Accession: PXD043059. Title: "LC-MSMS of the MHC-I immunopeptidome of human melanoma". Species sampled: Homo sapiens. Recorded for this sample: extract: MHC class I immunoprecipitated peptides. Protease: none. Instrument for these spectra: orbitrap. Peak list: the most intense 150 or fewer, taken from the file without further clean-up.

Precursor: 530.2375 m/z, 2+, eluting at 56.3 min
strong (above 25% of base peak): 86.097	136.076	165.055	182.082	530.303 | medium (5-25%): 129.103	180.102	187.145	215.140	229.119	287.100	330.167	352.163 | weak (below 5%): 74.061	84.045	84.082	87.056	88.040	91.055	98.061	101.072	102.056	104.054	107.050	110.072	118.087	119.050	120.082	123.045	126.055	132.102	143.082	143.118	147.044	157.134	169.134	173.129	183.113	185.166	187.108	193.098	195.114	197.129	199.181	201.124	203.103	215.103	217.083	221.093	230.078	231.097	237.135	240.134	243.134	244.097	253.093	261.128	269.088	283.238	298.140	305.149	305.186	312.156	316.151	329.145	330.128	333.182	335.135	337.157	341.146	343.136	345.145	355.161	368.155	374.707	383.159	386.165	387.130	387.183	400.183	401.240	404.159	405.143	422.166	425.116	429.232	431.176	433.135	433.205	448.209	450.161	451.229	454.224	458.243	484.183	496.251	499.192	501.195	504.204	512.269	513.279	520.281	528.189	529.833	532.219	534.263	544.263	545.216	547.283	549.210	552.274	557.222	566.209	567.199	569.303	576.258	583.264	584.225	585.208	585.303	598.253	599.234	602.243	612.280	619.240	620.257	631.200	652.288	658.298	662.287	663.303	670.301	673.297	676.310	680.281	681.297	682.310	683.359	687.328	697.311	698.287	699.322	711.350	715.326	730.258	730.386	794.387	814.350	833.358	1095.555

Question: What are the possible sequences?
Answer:
1. ITDVDNGYY (firm)

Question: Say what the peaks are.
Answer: 74.061 imm T; 86.097 imm L/I; 87.056 imm N; 88.040 imm D; 136.076 imm Y; 182.082 y1; 187.108 internal DV-CO; 187.145 a2; 193.098 internal GY-CO; 197.129 b2-H2O; 215.103 internal DV; 215.140 b2; 217.083 internal TD; 221.093 internal GY; 230.078 internal DN; 287.100 internal DNG; 298.140 internal TDV-H2O; 312.156 b3-H2O; 316.151 internal TDV; 329.145 internal VDN; 330.128 internal DVD; 330.167 b3; 335.135 internal NGY; 345.145 y2; 386.165 internal VDNG; 401.240 a4; 429.232 b4; 431.176 internal TDVD; 450.161 internal DNGY; 544.263 b5; 687.328 a7; 697.311 b7-H2O; 715.326 b7

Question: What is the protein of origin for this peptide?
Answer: Zinc finger CCCH-type with G patch domain-containing protein (ZGPAT, Q8N5A5), residues 238 to 246.

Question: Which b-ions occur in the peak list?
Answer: b2, b3, b4, b5 and b7.